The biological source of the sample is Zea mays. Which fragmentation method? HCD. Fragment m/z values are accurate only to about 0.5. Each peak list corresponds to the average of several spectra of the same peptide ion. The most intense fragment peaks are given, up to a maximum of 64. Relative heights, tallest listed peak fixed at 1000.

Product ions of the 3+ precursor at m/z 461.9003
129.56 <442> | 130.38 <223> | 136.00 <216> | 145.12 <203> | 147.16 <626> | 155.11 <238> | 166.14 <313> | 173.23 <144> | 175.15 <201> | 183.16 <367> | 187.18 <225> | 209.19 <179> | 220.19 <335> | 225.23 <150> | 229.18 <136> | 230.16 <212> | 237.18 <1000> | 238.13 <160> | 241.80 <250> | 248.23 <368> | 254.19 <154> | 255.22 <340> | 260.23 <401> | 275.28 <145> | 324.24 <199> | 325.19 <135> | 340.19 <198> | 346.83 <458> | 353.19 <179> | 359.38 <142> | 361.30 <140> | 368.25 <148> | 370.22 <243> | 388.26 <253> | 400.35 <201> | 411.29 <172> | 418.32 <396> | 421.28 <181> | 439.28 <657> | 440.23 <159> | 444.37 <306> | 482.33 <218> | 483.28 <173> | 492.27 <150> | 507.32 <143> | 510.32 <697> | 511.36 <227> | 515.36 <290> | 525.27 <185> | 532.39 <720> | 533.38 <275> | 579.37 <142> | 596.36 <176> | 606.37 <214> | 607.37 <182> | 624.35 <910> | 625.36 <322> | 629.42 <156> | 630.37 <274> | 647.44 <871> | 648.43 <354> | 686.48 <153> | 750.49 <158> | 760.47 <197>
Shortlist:
  VHSDANLDNGTIK, probability 99%
Modifications: none | Chemical formula: C57H94N18O22 | Calculated mass: 1382.6790 Da | Matched intensity: 55% | Stretches of unproven order: V1-H2, S3-D4
Ion assignments: y1 (147.16) | y2 (260.23) | y3 (361.30) | y4 (418.32) | y5 (532.39) | y6 (647.44) | y7 (760.47) | b2 (237.18) | b4 (439.28) | b4++ (220.19) | b5 (510.32) | b6 (624.35) | y4-H2O (400.35) | y5-NH3 (515.36) | b4-H2O (421.28) | b5-H2O (492.27) | b6-H2O (606.37) | a2 (209.19) | a4 (411.29) | a5 (482.33) | b3 or y6++ (324.24) | b4 iso1 (440.23) | b5 iso1 (511.36) | y5 iso1 (533.38) | b6 iso1 (625.36) | y6 iso1 (648.43)